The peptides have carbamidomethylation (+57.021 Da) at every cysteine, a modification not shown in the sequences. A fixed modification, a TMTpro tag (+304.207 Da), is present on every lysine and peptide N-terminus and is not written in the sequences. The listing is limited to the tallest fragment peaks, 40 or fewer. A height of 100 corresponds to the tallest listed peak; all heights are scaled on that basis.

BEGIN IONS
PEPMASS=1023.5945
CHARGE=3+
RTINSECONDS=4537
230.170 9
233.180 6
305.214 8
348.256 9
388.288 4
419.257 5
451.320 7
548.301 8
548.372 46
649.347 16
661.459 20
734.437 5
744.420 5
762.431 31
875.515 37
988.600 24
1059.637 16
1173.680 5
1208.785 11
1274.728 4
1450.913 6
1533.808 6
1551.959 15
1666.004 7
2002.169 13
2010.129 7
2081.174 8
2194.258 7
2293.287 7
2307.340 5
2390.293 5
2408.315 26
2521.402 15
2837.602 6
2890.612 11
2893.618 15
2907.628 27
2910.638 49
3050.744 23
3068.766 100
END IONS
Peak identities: 451.320 = y1 | 548.372 = y2 | 661.459 = y3 | 1208.785 = y5 | 1450.913 = y7 | 1551.959 = y8 | 1666.004 = y9 | 2010.129 = y12 | 2081.174 = y13 | 2194.258 = y14 | 2307.340 = y15 | 419.257 = b1 | 548.301 = b2 | 649.347 = b3 | 762.431 = b4 | 875.515 = b5 | 988.600 = b6 | 1059.637 = b7 | 1173.680 = b8 | 1274.728 = b9 | 2293.287 = b15 | 2408.315 = b16 | 2521.402 = b17 | 744.420 = b4-H2O | 2390.293 = b16-H2O | 734.437 = a4 | 3068.766 = prec | 305.214 = tag ion
Ranking:
1. NETIILANTENTELKDLPK (confidence 99%)
Mods: only the fixed ones
Formula: C117[13C]21H233N27[15N]6O43
Monoisotopic mass: 3067.7587 Da
Cleavages seen: 17 of 18
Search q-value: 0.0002
Protein match: Twinfilin-1 (Twf1, Q5RJR2)
Protein positions: 209-227
Taxon: Rattus norvegicus

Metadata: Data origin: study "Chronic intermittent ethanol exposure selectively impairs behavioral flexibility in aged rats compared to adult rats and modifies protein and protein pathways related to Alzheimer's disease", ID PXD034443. Sampled organism(s): Rattus norvegicus. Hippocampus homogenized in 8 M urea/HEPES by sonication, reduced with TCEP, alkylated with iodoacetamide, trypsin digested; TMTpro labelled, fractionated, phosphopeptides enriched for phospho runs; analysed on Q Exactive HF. Sample conditions: material: hippocampus; time: aged (70 weeks old at start); tmt mix: ethanol gavage and water gavage rats; fraction: 24. Protease for the digest: trypsin. These spectra were measured on Q Exactive HF.